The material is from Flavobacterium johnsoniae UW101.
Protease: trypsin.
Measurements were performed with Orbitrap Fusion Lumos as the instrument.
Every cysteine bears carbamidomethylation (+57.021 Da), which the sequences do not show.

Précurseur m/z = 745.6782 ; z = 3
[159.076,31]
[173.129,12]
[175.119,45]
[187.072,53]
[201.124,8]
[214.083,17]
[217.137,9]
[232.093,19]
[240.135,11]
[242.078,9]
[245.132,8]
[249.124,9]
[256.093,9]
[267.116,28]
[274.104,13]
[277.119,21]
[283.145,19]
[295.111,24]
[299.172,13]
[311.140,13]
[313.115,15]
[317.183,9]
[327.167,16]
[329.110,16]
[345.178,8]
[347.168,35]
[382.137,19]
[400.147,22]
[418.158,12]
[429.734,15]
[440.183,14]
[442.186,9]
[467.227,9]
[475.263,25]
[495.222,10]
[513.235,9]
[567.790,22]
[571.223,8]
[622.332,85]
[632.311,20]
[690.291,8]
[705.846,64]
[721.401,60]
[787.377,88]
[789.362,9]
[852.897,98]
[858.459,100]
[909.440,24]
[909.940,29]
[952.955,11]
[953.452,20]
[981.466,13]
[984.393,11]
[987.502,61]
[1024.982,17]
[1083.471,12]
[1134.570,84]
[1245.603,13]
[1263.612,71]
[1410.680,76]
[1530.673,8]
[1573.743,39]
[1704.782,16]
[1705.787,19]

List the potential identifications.
1. ADSGSIMYFEFEHVFKGDR, probability 99%

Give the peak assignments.
159.076 (a2), 173.129 (int(SI-CO)), 175.119 (y1), 187.072 (b2), 201.124 (int(SI)), 214.083 (int(SGS-H2O)), 217.137 (int(IM-CO)), 232.093 (int(SGS)), 245.132 (int(IM)), 249.124 (int(FE-CO)), 256.093 (b3-H2O), 267.116 (int(MY-CO)), 274.104 (b3), 277.119 (int(FE)), 283.145 (int(YF-CO)), 295.111 (int(MY)), 311.140 (int(YF)), 313.115 (b4-H2O), 345.178 (int(SGSI)), 347.168 (y3), 400.147 (b5-H2O), 418.158 (b5), 429.734 (y7^2), 440.183 (int(YFE)), 475.263 (y4), 513.235 (b6-H2O), 567.790 (y9^2), 571.223 (int(MYFE)), 622.332 (y5), 632.311 (y10^2), 705.846 (y11^2), 721.401 (y6), 787.377 (y12^2), 852.897 (y13^2), 858.459 (y7), 909.440 (y14^2), 909.940 (y14^2 13C), 952.955 (y15^2), 953.452 (y15^2 13C), 981.466 (y16^2), 987.502 (y8), 1024.982 (y17^2), 1134.570 (y9), 1245.603 (y10-H2O), 1263.612 (y10), 1410.680 (y11), 1573.743 (y12), 1704.782 (y13), 1705.787 (y13 13C)